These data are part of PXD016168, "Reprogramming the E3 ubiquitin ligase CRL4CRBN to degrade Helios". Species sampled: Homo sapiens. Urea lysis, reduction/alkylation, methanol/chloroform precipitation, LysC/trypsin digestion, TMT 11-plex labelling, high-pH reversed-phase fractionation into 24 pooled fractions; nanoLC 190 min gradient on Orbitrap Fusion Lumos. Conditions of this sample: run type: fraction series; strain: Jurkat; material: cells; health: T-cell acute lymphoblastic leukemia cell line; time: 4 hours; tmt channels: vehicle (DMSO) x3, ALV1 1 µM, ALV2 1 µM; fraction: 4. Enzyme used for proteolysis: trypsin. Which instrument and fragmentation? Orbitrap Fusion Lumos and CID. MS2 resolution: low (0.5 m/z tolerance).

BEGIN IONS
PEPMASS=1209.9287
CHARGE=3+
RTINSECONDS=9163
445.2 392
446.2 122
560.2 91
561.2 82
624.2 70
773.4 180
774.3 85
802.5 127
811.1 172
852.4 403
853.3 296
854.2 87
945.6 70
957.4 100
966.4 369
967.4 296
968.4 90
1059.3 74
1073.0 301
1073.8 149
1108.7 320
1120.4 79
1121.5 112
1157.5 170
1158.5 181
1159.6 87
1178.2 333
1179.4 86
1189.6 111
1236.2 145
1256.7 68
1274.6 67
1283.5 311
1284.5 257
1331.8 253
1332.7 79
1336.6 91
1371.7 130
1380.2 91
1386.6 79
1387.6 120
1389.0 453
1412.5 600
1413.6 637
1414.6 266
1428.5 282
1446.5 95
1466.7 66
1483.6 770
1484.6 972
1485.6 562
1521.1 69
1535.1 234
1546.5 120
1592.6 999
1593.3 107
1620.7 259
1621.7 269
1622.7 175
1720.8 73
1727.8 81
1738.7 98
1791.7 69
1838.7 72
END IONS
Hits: no peptide assigned
Precursor neutral mass: 3626.764 Da